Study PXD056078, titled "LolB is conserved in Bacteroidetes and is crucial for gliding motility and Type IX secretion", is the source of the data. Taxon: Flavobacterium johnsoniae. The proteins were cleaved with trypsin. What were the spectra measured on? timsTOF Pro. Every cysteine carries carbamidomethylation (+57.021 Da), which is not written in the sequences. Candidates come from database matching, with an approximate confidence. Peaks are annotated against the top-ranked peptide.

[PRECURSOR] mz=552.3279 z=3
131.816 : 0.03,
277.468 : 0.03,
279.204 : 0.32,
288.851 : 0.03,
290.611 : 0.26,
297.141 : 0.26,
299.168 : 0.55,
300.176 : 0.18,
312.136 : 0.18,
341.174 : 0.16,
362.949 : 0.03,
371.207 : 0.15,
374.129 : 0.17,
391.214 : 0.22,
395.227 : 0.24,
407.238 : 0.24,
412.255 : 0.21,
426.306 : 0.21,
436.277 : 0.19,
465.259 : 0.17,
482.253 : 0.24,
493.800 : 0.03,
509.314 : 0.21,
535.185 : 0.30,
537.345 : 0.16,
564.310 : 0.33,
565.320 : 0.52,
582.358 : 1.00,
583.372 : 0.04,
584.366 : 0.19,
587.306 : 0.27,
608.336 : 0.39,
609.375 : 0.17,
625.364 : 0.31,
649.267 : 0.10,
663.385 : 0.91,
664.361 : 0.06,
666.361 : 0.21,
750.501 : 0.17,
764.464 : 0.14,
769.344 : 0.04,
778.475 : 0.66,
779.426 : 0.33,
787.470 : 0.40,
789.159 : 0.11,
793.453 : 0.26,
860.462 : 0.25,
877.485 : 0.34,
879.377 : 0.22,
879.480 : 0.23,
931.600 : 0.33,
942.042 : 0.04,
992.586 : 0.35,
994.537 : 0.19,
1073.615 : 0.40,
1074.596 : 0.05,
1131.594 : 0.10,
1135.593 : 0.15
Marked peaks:
299.168,b(3)
395.227,b(4)-NH3
412.255,b(4)
564.310,y(5)
582.358,b(6)
663.385,y(6)
778.475,b(8)
860.462,y(8)-NH3
877.485,y(8)
992.586,b(10)
1073.615,y(10)
Peptide: VAQIIGPVVDVVFNGK
Assignment confidence: probable
Formula: C77H127N19O21
Calculated monoisotopic mass: 1653.9454 Da
Bonds covered: 6 of 15
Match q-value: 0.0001
Protein match: ATP synthase subunit beta (atpD, A5FLS1)
Protein positions: 8-23
Species: Flavobacterium johnsoniae
Measured neutral mass: 1653.962 Da
Residues whose order the peaks leave open: V1-Q3, I5-G6, P7-V8, V9-D10, V12-K16